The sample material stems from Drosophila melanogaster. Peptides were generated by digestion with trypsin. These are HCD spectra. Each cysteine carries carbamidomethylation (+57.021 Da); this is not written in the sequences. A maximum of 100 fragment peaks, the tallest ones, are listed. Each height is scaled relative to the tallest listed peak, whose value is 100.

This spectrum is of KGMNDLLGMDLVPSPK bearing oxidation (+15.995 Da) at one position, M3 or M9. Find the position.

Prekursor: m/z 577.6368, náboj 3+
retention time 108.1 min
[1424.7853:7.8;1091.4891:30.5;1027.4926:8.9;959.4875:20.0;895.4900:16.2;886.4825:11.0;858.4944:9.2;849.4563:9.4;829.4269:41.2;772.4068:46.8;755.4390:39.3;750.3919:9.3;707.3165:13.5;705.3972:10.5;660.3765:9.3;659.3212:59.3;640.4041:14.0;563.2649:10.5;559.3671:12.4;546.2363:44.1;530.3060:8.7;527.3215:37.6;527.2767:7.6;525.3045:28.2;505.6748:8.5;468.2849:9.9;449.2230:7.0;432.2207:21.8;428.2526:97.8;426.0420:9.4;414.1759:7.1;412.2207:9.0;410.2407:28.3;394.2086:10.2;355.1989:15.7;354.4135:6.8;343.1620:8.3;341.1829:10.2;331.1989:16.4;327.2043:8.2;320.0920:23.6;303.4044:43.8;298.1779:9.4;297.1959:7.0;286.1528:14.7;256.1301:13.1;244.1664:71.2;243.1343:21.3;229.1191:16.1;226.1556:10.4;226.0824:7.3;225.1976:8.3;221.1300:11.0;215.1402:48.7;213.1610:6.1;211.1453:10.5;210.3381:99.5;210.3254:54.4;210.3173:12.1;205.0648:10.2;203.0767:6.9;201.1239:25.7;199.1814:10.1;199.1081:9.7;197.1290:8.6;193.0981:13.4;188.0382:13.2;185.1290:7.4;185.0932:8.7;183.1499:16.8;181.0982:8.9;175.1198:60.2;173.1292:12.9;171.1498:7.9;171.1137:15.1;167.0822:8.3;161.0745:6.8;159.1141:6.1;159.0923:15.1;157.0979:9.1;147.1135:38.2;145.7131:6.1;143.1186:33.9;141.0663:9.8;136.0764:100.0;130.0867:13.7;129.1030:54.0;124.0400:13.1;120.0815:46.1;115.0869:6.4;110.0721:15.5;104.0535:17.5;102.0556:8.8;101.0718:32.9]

Compatible with b6+ at 659.3212, b7+ at 772.4068 and b8+ at 829.4269: M9. Not compatible: M3. M9 carries the modification: KGMNDLLGM(ox)DLVPSPK.

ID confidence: secure
Fragment annotation:
428.2526	y4+
244.1664	y2+
659.3212	b6+
129.1030	y1-H2O+
772.4068	b7+
546.2363	b5+
829.4269	b8+
755.4390	y7+
147.1135	y1+
527.3215	y5+
1091.4891	b10+
410.2407	y4-H2O+
320.0920	int GM(ox)D
959.4875	y9+
104.0535	imm. M
331.1989	y3+
895.4900	y9-CH4SO+
640.4041	y6+
130.0867	y1-NH3+
226.1556	y2-H2O+
157.0979	y3-H2O++
1027.4926	b10-CH4SO+
343.1620	int NDL